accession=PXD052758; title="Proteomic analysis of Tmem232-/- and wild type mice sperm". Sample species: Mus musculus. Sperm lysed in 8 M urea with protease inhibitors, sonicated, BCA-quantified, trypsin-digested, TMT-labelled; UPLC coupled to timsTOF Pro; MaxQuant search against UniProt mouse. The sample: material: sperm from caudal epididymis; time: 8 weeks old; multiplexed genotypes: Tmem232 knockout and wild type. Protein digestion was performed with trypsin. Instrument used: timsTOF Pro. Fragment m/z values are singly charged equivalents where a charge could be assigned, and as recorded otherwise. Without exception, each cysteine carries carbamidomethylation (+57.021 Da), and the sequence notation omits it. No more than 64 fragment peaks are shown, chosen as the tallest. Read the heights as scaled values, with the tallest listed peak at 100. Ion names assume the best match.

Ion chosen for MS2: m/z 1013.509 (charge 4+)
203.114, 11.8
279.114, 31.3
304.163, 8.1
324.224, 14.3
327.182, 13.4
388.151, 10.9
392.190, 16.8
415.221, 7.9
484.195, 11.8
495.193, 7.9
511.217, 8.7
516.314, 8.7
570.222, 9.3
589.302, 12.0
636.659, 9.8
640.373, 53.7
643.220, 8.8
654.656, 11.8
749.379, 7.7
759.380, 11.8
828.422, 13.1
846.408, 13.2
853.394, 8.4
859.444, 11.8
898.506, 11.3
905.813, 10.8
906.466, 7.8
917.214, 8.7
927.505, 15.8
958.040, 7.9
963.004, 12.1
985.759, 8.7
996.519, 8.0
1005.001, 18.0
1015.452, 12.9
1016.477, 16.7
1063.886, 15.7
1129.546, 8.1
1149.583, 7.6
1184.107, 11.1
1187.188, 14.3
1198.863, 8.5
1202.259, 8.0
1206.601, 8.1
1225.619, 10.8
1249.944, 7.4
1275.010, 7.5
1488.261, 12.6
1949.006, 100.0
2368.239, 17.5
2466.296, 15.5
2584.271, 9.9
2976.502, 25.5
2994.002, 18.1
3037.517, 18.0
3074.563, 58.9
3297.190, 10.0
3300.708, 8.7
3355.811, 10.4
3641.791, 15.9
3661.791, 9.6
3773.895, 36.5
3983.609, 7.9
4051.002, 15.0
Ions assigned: 3074.563: y29+ | 279.114: b2+ | 3641.791: y35-H2O+ | 4051.002: prec+ | 828.422: y9-H2O+ | 1488.261: y28++ | 963.004: y19++ | 1225.619: y12+ | 516.314: y6+ | 511.217: int. DFTF
Possible sequences:
* FMIGN(deam)GENLVDFTFVENVVHGHILAAEHLSQDAALGGK - 0.35
* FMIGNGENLVDFTFVEN(deam)VVHGHILAAEHLSQDAALGGK - 0.15
* FMIGNGEN(deam)LVDFTFVENVVHGHILAAEHLSQDAALGGK - 0.05
Measured neutral mass: 4050.007 Da